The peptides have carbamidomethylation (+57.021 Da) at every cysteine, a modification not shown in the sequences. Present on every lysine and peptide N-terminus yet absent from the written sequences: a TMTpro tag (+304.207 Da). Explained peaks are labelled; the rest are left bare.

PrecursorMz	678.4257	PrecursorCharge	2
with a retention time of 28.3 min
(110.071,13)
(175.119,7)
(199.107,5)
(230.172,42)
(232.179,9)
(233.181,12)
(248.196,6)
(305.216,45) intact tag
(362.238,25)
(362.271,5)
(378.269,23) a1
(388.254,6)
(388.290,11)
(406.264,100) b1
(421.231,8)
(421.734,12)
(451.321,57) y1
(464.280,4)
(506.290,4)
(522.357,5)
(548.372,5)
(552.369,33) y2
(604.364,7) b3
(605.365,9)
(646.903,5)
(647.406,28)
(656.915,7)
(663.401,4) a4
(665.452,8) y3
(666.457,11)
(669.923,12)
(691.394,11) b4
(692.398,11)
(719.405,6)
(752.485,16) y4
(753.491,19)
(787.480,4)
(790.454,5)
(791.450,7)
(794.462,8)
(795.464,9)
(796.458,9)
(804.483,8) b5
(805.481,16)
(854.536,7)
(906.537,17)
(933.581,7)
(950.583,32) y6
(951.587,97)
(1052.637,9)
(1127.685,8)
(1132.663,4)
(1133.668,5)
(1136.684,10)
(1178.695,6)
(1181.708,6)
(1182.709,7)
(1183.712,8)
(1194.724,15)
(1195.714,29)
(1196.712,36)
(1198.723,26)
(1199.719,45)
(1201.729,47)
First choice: TPTSLTK, 98%
Matched intensity: 32%; Bonds covered: 5 of 6; Protein: Metal-response element-binding transcription factor 2 (MTF2, Q9Y483); Residues: 24-30; Protein's organism: Homo sapiens; Residues the ladder does not order: P2-T3

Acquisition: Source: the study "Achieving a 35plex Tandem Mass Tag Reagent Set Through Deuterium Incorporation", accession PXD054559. The sample was sourced from Homo sapiens. Sample details: material: cells. Digestion enzyme: trypsin. How were the ions fragmented? By HCD.